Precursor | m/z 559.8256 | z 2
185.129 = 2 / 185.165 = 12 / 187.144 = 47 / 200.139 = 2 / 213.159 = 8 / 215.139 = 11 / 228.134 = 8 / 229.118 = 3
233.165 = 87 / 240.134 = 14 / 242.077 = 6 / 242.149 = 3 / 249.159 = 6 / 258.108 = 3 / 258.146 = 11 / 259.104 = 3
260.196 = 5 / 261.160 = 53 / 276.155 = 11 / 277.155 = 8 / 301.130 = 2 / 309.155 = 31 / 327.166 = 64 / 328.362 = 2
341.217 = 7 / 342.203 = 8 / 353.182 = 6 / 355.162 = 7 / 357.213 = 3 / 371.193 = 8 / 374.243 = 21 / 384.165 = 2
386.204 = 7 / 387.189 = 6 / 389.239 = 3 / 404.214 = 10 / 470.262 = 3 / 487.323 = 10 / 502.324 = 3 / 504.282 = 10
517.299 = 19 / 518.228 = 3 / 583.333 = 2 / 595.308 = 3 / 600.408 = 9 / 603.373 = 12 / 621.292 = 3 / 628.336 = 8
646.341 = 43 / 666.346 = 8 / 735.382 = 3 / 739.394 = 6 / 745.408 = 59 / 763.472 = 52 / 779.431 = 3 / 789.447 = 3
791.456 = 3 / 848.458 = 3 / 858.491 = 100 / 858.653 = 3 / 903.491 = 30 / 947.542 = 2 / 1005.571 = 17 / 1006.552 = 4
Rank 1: LFLVQ(deam)LQEK
Chance of being right: 0.99
Monoisotopic mass: 1117.6383 Da
Precursor error: -1.5 ppm
Share of listed intensity explained: 55%
Protein match: Cleavage and polyadenylation specificity factor subunit 5 (NUDT21, O43809)
Residues: 174-182
Precursor neutral mass: 1117.637 Da
Order not fixed by the main ion series: E8-K9
Ion assignments: 185.17 internal-LV-CO; 213.16 internal-LV; 229.12 internal-VQ(deam); 233.17 a2+; 242.15 internal-LQ; 258.11 internal-QE; 258.15 y2-H2O+; 261.16 b2+; 276.16 y2+; 342.20 internal-LVQ(deam); 371.19 internal-Q(deam)LQ; 374.24 b3+; 386.20 y3-H2O+; 387.19 y3-NH3+; 404.21 y3+; 470.26 internal-VQ(deam)LQ; 517.30 y4+; 628.34 y5-H2O+; 646.34 y5+; 745.41 y6+; 858.49 y7+; 1005.57 y8+

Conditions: Species of origin: Homo sapiens. Conditions of this sample: run type: fraction series; material: cell lysate tryptic digest; method: 2D SCX-RP UHPLC-MS/MS, long gradients; fraction: SCX 20 mM salt step. The protease used was trypsin. The fragments were produced by HCD.